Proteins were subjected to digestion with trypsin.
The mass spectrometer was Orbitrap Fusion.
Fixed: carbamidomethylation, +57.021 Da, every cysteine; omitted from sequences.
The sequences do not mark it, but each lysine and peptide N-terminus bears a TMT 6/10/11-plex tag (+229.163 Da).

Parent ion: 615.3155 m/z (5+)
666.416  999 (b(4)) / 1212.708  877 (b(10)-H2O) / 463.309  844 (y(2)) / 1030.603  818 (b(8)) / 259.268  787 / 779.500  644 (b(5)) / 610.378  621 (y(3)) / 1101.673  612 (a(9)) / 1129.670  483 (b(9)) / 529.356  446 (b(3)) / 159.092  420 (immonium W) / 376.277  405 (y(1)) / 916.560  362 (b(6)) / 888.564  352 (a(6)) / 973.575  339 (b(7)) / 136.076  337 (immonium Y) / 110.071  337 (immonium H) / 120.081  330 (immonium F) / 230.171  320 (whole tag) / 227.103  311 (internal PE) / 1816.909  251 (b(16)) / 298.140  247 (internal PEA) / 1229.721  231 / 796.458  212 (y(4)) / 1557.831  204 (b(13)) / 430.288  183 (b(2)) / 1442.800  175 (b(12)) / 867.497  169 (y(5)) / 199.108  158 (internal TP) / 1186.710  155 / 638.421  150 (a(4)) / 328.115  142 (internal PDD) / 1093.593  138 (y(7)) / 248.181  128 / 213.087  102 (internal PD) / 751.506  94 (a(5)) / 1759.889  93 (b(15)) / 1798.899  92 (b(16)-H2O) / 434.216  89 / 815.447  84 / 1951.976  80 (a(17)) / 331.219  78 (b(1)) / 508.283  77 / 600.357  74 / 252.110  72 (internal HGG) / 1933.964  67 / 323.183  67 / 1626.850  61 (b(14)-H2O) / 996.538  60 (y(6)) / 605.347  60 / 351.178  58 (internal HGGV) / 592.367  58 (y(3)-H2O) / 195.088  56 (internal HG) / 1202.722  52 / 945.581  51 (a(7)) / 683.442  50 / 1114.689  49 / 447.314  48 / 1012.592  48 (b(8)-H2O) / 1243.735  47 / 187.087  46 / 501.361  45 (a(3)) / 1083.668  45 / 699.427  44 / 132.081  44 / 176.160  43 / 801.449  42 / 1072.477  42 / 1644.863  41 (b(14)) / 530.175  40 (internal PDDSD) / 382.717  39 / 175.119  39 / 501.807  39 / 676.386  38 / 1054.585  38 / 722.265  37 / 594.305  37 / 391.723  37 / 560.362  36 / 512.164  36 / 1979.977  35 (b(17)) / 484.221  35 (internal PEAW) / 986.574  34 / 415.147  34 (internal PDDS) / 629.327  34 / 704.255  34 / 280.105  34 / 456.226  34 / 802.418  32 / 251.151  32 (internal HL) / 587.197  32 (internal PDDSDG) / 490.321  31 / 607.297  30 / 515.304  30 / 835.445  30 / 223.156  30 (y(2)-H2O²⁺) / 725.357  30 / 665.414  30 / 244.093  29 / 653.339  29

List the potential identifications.
TVVHLHGGVTPDDSDGYPEAWFSK
Confidence: firm
Next best: n/a

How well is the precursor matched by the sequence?
We calculate m/z 615.3152, so the error is +0.5 ppm.

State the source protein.
Laccase (cotA, P07788), residues 102 to 125.